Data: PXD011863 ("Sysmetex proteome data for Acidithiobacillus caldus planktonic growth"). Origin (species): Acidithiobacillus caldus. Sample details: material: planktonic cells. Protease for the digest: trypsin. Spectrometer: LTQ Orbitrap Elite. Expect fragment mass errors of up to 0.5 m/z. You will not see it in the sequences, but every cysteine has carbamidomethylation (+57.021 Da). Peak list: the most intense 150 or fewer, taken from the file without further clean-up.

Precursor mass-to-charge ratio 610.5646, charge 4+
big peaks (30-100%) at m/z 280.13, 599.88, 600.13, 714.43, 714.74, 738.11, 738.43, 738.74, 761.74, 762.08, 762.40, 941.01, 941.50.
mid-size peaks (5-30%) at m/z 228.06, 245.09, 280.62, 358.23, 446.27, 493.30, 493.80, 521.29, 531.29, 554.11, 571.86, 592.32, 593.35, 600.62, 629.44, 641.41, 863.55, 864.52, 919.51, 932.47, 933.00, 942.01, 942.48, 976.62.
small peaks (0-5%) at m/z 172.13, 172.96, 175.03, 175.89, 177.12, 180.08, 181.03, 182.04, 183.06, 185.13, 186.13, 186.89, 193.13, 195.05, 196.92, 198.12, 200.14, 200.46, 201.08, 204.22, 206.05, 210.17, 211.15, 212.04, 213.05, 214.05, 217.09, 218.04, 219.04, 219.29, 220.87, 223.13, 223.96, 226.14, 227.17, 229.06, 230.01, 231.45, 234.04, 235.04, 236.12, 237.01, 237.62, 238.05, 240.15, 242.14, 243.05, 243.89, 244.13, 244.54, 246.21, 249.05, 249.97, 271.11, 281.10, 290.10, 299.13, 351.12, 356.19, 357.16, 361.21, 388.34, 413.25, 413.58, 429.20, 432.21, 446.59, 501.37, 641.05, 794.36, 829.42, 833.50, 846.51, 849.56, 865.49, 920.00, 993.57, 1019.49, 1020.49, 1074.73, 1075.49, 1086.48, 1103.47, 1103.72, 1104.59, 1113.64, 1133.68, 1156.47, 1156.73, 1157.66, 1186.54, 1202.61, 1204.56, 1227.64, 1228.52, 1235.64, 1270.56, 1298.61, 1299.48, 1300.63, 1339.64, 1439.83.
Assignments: y3 +RDR (446.27), y4++ +L (280.13), y6++ +TD (388.34), y8++ +LP (493.30), y16+++ (641.41), y18+++ +GY (714.74), y19+++ +A (738.43), y20+++ +A (762.08), b2 +[Carbamyl]-LA (228.06), b3 +A (299.13), b4 +G (356.19), b10 (1103.72), b11 +V (1202.61), b17++ (941.01), y3-NH3 (429.20), b5-H2O (501.37), a3 (271.11), b10 M+1 (1104.59)
Candidates, best first:
* [Carbamyl]-LAAGYEAIRDVHDLPTDLRDR | 60%
Measured neutral mass: 2438.229 Da